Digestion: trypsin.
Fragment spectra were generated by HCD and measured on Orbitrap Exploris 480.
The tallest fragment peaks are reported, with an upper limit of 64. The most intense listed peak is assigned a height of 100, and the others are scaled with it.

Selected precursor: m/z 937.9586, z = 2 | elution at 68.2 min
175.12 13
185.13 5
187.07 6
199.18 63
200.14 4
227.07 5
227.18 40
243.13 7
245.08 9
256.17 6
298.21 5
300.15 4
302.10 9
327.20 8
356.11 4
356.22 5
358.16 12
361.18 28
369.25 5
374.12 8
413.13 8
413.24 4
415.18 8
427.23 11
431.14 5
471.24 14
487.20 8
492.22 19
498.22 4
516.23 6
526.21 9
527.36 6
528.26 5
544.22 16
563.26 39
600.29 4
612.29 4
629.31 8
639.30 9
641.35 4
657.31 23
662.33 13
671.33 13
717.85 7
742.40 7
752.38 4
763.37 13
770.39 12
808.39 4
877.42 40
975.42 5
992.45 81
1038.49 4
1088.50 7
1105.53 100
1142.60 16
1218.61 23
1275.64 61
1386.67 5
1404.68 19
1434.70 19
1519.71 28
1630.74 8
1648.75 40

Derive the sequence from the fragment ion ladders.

Since the precursor at m/z 937.9586 has charge 2+, its neutral mass is 1873.903 Da.

y series, read from the C-terminus, starting from water plus a proton (19.018):
y1 175.12: +156.10 = R
y? 361.18: +186.06 = tentatively W, or A + D, or E + G, order unknown
y? 492.22: +131.04 = M
y? 563.26: +71.04 = A
y? 662.33: +99.07 = V
y? 763.37: +101.04 = T
y? 877.42: +114.05 = N
y? 992.45: +115.03 = D
y? 1105.53: +113.08 = L/I
y? 1218.61: +113.08 = L/I
y? 1275.64: +57.03 = G
y? 1404.68: +129.04 = E
y? 1519.71: +115.03 = D
y? 1648.75: +129.04 = E
How far from the last y ion to MH+? 226.16 = maybe L/I + L/I

The b-ion series, read from the N-terminus, with a start of 1.007 (one proton):
b2 227.18: +226.17 = maybe L/I + L/I
b3 356.22: +129.04 = E
b4 471.24: +115.02 = D
b5 600.29: +129.05 = E
b6 657.31: +57.02 = G
b7 770.39: +113.08 = L/I

From these steps alone: [226.17 Da]EDEGLLDNTVAM[186.06 Da]R. Leu and Ile weigh the same, so both are written L.

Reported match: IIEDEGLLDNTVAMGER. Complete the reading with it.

226.17 Da is II, whose residues add up to 226.168.
186.06 Da is GE, whose residues add up to 186.064.
The whole peptide comes to 1873.909 Da, against 1873.903 measured.

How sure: almost certain
Annotation: 175.12 -> y1, 187.07 -> internal-EG, 199.18 -> a2, 227.07 -> internal-ED-18, 227.18 -> b2, 243.13 -> internal-IE, 245.08 -> internal-ED, 300.15 -> internal-EGL, 302.10 -> internal-DEG, 356.11 -> internal-EDE-18, 356.22 -> b3, 358.16 -> internal-IED, 361.18 -> y3, 374.12 -> internal-EDE, 413.24 -> internal-EGLL, 415.18 -> internal-DEGL, 431.14 -> internal-EDEG, 471.24 -> b4, 487.20 -> internal-IEDE, 492.22 -> y4, 563.26 -> y5, 600.29 -> b5, 629.31 -> y12-18^2, 639.30 -> b6-18, 657.31 -> b6, 662.33 -> y6, 742.40 -> a7, 752.38 -> b7-18, 763.37 -> y7, 770.39 -> b7, 877.42 -> y8, 975.42 -> y9-17, 992.45 -> y9, 1088.50 -> y10-17, 1105.53 -> y10, 1218.61 -> y11, 1275.64 -> y12, 1386.67 -> y13-18, 1404.68 -> y13, 1519.71 -> y14, 1630.74 -> y15-18, 1648.75 -> y15